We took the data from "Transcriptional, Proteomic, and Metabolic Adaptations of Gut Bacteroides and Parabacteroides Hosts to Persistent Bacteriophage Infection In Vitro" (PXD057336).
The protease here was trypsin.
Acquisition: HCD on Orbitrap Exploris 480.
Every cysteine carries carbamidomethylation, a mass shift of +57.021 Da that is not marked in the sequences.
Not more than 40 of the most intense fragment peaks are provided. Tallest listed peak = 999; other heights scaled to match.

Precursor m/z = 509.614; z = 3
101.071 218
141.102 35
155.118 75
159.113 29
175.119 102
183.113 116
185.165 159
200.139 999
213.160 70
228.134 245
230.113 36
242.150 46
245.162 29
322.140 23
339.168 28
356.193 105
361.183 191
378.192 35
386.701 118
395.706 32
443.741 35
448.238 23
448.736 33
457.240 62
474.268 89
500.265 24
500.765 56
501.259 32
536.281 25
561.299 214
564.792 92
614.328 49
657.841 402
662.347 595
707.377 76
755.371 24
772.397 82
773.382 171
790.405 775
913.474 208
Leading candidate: IVSVGPDRGQTIER 90%
Molecular formula: C64H111N21O22
Theoretical neutral mass: 1525.8213 Da
Intensity explained: 21%
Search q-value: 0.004
Neutral mass: 1525.820 Da
Stretches of unproven order: P6-E13
Fragment ions:
101.071 218 imm Q
141.102 35 n/a
155.118 75 n/a
159.113 29 n/a
175.119 102 y1
183.113 116 n/a
185.165 159 a2
200.139 999 n/a
213.160 70 b2
228.134 245 n/a
230.113 36 n/a
242.150 46 n/a
245.162 29 n/a
322.140 23 n/a
339.168 28 n/a
356.193 105 n/a
361.183 191 n/a
378.192 35 n/a
386.701 118 n/a
395.706 32 n/a
443.741 35 n/a
448.238 23 n/a
448.736 33 n/a
457.240 62 n/a
474.268 89 n/a
500.265 24 n/a
500.765 56 n/a
501.259 32 n/a
536.281 25 y9++
561.299 214 n/a
564.792 92 y10++
614.328 49 y11++
657.841 402 y12++
662.347 595 n/a
707.377 76 y13++
755.371 24 n/a
772.397 82 n/a
773.382 171 n/a
790.405 775 n/a
913.474 208 n/a
Looks chimeric with: NLQTSLGER (2+, m/z 509.27): 228.134 = b2 | 356.193 = b3 | 361.183 = y3 | 457.240 = b4 | 474.268 = y4 | 561.299 = y5 | 662.347 = y6 | 790.405 = y7